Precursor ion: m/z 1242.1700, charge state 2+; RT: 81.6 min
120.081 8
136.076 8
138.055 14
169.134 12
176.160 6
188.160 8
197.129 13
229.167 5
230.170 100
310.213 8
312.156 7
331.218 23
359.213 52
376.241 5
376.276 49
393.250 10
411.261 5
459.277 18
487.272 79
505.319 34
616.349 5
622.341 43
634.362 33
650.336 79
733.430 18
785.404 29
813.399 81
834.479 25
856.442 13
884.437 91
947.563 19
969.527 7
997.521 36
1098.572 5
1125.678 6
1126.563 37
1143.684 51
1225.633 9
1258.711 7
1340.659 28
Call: [TMT6plex]-EQYYAIEVDPVLTVEEK[TMT6plex] [almost certain]
Modifications: a TMT 6/10/11-plex tag on the N-terminus and a TMT 6/10/11-plex tag on K17
Molecular formula: C108[13C]8H181N21[15N]2O36
Share of listed intensity explained: 95%
Bond coverage: 15 of 16
Measured neutral mass: 2482.325 Da
Annotated peaks:
immonium Y 136.076
int PV-CO 169.134
int PV 197.129
cleaved tag 230.170
int PVL 310.213
int VDP 312.156
a1 331.218
b1 359.213
y1 376.276
int PVLT 411.261
a2 459.277
b2 487.272
y2 505.319
y3-H2O 616.349
a3 622.341
y3 634.362
b3 650.336
y4 733.430
a4 785.404
b4 813.399
y5 834.479
a5 856.442
b5 884.437
y6 947.563
a6 969.527
b6 997.521
a7 1098.572
y8-H2O 1125.678
b7 1126.563
y8 1143.684
b8 1225.633
y9 1258.711
b9 1340.659

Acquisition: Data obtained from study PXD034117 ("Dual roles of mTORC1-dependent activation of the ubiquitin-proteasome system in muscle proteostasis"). The analysed material came from Mus musculus. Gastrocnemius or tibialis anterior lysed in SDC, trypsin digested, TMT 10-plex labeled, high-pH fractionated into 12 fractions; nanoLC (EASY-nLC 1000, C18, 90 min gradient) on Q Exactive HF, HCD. Recorded for this sample: material: skeletal muscle. The digestion used trypsin. Instrument | Q Exactive HF.